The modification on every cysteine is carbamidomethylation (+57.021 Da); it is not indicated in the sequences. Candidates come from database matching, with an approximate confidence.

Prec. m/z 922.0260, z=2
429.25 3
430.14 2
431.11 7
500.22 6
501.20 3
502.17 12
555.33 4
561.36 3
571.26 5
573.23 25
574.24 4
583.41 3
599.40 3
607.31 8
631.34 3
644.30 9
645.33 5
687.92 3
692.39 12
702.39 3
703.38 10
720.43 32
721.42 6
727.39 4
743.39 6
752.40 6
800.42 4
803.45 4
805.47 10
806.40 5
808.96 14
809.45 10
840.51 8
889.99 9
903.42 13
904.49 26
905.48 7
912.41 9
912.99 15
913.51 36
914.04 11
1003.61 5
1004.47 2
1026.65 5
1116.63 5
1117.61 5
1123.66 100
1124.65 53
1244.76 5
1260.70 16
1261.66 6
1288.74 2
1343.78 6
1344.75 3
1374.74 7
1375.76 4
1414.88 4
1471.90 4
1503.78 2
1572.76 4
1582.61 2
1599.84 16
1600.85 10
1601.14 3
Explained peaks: 429.25 is y4, 500.22 is y5 +A, 599.40 is y6 +V, 727.39 is y7 +Q, 840.51 is y8 +L, 1026.65 is y10 +SV, 1123.66 is y11 +P, 1260.70 is y12 +H, 1374.74 is y13 +N, 687.92 is y13²⁺, 1503.78 is y14 +E, 752.40 is y14²⁺, 808.96 is y15²⁺ +I, 583.41 is b5, 720.43 is b6 +H, 904.49 is b8 +PS, 1003.61 is b9 +V, 1116.63 is b10 +L, 1244.76 is b11 +Q, 1343.78 is b12 +V, 1414.88 is b13 +A, 1471.90 is b14 +G, 1599.84 is b15 +Q, 702.39 is b6-H2O, 703.38 is b6-NH3, 800.42 is b7-NH3, 555.33 is a5, 692.39 is a6, 913.51 is parent-H2O²⁺, 501.20 is y5 M+1, 721.42 is b6 M+1, 905.48 is b8 M+1, 1004.47 is b9 M+1, 1124.65 is y11 M+1, 1261.66 is y12 M+1, 1344.75 is b12 M+1, 1375.76 is y13 M+1, 1600.85 is b15 M+1
Putative peptide: ILIENHPSVLQVAGQPK
Probability: 0.99
Modifications: none
Precursor error: +0.6 ppm
Share of listed intensity explained: 70%
Bond coverage: 14 of 16
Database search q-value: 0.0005
Measured neutral mass: 1842.037 Da
Residues whose order the peaks leave open: P16-K17

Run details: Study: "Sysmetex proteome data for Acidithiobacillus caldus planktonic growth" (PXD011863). The sample originates from Acidithiobacillus caldus. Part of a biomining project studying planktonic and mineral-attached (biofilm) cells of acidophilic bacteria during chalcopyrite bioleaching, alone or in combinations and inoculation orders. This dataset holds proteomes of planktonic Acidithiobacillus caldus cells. Conditions of this sample: material: planktonic cells. Protein digestion was performed with trypsin. Spectra were acquired on LTQ Orbitrap Elite. Fragment m/z values are accurate only to about 0.5.